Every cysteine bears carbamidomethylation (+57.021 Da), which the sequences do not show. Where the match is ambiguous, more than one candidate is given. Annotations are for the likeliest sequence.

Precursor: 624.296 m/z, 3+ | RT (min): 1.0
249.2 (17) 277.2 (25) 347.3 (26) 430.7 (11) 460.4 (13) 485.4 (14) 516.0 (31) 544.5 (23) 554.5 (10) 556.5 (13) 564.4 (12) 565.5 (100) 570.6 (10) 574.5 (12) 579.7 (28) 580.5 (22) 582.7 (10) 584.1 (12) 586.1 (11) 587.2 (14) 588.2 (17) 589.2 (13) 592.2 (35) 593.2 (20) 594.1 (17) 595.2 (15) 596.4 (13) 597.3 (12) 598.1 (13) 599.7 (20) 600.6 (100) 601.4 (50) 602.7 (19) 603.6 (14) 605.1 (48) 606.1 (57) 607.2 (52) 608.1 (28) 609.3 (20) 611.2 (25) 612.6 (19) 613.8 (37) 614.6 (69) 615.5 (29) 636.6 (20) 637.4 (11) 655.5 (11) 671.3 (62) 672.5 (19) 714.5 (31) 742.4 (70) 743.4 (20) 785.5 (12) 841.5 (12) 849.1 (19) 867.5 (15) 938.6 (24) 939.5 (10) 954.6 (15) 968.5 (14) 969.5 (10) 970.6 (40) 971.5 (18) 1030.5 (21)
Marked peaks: y3 = 485.4, b9²⁺ = 516.0, b10-H2O²⁺ = 556.5, b10²⁺ = 565.5, b5 = 580.5, b11²⁺ or y4 = 600.6, y10²⁺ = 611.2, b12²⁺ = 636.6, y5 = 671.3, y5 isotope = 672.5, y6 = 742.4, y6 isotope = 743.4, y7 = 841.5, b15²⁺ = 849.1, b8 or y15²⁺ = 867.5, b9 = 1030.5
Best match: HLISEATDYVAADYM[Oxidation]R
How sure: 90%
PTMs: oxidation on M15
Formula: C81H123N21O28S
Bond coverage: 8 of 15
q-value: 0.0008

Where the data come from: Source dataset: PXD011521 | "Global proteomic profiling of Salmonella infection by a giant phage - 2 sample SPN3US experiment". Proteolysis was carried out with trypsin. These spectra were measured on LTQ Orbitrap Velos. Fragments were measured at unit resolution, so match them within 0.5 m/z.